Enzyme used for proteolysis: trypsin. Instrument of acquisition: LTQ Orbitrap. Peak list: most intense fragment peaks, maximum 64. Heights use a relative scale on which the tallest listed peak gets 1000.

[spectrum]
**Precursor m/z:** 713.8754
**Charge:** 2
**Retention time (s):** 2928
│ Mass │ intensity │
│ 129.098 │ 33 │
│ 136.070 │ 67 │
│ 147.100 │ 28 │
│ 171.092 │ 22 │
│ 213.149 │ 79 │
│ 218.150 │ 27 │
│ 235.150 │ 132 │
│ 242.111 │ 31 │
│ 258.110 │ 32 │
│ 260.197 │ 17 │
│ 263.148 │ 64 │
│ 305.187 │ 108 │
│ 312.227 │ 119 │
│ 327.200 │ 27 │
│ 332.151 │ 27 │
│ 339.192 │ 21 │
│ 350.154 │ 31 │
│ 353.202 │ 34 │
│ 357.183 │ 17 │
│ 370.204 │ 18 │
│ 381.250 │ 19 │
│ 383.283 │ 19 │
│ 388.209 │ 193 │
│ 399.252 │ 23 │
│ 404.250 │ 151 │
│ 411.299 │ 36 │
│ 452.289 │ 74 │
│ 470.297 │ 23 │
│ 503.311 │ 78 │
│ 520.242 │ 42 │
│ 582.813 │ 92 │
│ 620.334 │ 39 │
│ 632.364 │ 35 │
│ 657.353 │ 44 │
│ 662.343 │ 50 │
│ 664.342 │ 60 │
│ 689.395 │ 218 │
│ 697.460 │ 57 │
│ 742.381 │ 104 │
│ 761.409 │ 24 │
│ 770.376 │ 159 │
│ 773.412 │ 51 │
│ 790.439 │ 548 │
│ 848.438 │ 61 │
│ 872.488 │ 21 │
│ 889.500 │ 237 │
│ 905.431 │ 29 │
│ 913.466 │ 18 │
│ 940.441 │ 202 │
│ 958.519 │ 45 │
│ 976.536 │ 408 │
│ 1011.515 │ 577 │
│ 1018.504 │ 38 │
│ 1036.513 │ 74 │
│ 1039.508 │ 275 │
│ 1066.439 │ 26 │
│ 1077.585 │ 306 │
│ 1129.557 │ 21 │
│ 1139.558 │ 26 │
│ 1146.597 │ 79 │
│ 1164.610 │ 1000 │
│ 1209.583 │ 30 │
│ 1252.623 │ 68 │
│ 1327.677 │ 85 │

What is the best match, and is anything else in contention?
1. VYSTSVTGSREIK, probability 99%

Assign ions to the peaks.
y2	260.20
b5-H2O	520.24
y11++	582.81
y5	632.36
y12++	664.34
y6	689.40
y7-NH3	773.41
y7	790.44
y8-NH3	872.49
y8	889.50
y9-H2O	958.52
y9	976.54
y10	1077.59
y11-H2O	1146.60
y11	1164.61
y12	1327.68

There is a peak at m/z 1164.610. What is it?
m/z 1164.610 = y11; the last 11 residues (STSVTGSREIK), charge 1+.

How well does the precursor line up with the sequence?
theoretical_mz=713.8805; error=-7.1 ppm.

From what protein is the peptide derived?
SH3 domain-binding glutamic acid-rich-like protein 3 (SH3BGRL3, Q9H299), residues 6 to 18.